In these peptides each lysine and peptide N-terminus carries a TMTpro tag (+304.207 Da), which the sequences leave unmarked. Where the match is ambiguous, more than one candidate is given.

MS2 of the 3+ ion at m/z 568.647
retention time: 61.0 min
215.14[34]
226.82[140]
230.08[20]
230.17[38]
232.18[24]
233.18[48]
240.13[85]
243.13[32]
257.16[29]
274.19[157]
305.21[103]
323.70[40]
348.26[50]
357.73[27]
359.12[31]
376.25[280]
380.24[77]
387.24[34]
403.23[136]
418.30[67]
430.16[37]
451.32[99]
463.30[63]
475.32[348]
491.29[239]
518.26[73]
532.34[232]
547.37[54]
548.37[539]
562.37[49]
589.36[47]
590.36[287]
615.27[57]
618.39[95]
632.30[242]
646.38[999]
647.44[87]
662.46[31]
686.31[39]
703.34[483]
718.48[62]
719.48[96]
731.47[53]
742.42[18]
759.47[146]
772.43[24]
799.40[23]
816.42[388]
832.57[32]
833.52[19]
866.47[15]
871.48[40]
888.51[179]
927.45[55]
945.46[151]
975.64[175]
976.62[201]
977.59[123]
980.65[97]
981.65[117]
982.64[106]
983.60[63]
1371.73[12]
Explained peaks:
274.19 y2+
403.23 y3+
518.26 y4+
632.30 y5+
703.34 y6+
816.42 y7+
945.46 y8+
376.25 b1+
475.32 b2+
532.34 b3+
646.38 b4+
759.47 b5+
888.51 b6+
257.16 y2-NH3+
615.27 y5-NH3+
686.31 y6-NH3+
799.40 y7-NH3+
927.45 y8-H2O+
871.48 b6-NH3+
348.26 a1+
618.39 a4+
731.47 a5+
215.14 LE-CO internal
230.08 ND internal
243.13 LE internal
359.12 NDE internal
430.16 ANDE internal
305.21 tag ion
Best match: AVGNLELANDEVR [99%]
PTMs: only the fixed ones | Elemental formula: C66[13C]7H123N19[15N]2O25 | Monoisotopic mass: 1702.9175 Da | Intensity explained: 58% | Measured neutral mass: 1702.919 Da | Residues the ladder does not order: V12-R13

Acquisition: Proteins were digested with trypsin. These spectra were measured on Orbitrap Fusion Lumos.